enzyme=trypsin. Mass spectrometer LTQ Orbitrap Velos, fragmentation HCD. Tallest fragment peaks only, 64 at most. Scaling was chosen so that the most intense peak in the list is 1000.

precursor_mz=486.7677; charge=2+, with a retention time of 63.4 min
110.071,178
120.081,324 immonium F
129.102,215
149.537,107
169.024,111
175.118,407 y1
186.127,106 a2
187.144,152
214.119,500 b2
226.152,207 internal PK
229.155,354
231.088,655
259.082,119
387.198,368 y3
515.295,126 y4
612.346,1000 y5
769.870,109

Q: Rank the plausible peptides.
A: {"VNFPKPDR": 0.99}

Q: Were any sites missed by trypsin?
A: None.

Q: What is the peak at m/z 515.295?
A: The peak at m/z 515.295 is the ion y4, which here means the last 4 residues (KPDR), charge 1+.